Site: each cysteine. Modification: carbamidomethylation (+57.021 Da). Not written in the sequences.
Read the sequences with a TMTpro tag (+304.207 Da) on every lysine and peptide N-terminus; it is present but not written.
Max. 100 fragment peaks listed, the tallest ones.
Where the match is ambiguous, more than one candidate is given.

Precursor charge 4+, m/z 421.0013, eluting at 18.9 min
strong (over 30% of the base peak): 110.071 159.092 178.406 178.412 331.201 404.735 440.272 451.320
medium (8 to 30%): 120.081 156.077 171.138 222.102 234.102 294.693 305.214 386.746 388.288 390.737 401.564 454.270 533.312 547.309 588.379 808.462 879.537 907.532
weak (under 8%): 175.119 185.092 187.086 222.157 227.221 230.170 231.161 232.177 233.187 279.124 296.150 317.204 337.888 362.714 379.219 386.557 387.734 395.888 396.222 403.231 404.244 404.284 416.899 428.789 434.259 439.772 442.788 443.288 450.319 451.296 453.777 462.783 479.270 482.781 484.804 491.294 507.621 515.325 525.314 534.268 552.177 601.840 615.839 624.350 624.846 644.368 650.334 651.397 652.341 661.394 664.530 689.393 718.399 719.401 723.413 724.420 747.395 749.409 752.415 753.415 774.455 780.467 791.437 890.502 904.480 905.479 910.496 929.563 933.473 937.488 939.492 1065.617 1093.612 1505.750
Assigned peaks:
ion	m/z
y1 +K	451.320
y2 +H	588.379
y2(2+)	294.693
y3 +W	774.455
y3(2+)	387.734
b1(2+) +R	231.161
b3 +AE	661.394
b3(2+)	331.201
b4 +F	808.462
b4(2+)	404.735
b5 +V	907.532
b5(2+)	454.270
b6 +W	1093.612
b6(2+)	547.309
b7(2+) +H	615.839
y3-NH3(2+)	379.219
y7-H2O(2+)	601.840
b2-NH3	515.325
b3-NH3	644.368
b4-NH3	791.437
b4-NH3(2+)	396.222
b5-NH3	890.502
a4	780.467
a5	879.537
a6	1065.617
H immonium	110.071
F immonium	120.081
W immonium	159.092
intact tag	305.214
Assignment: RAEFVWHK
Confidence in the match: near certain, 99%
Lower-ranked matches: none found
Formula: C67[13C]14H123N17[15N]4O17
Cleavages seen: 6 of 7
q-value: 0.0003
Protein match: Sorting nexin-4 (SNX4, O95219)
Residues: 133-140
Residues whose order the peaks leave open: A2-E3

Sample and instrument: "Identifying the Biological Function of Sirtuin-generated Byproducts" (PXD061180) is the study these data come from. This sample is of Homo sapiens origin. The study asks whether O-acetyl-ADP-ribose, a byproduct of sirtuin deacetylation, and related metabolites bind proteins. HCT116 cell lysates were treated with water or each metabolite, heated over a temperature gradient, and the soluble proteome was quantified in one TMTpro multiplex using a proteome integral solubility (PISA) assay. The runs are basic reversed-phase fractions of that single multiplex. Experimental condition: strain: HCT116; material: cell lysate; extract: soluble fraction after 48-58 °C heat gradient; multiplexed treatments: water control, O-acetyl-ADP-ribose, ADP-ribose, nicotinamide, NAD, AMP (1 mM each). The peptides result from digestion with trypsin. The instrument in this experiment was Orbitrap Fusion Lumos; ions were fragmented by HCD.